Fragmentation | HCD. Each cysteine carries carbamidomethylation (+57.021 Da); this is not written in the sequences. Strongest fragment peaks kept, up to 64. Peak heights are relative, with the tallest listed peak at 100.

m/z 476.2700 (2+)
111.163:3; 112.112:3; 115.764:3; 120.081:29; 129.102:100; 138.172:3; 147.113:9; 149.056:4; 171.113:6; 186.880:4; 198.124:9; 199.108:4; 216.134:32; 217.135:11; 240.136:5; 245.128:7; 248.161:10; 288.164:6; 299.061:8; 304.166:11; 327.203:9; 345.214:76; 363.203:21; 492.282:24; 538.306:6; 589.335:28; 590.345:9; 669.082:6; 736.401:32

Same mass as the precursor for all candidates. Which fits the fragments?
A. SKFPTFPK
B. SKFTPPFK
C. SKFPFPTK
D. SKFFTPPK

Choose C, SKFPFPTK.

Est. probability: 0.99
Fragment matches: y1-H2O = 129.102, y3 = 345.214, b2 = 216.134, y6 = 736.401, immonium F = 120.081, y5 = 589.335, y4 = 492.282, b3 = 363.203, b5++ = 304.166, int FP-CO = 217.135, y2 = 248.161, b2-H2O = 198.124, y3-H2O = 327.203, y1 = 147.113, int FP = 245.128, b2-NH3 = 199.108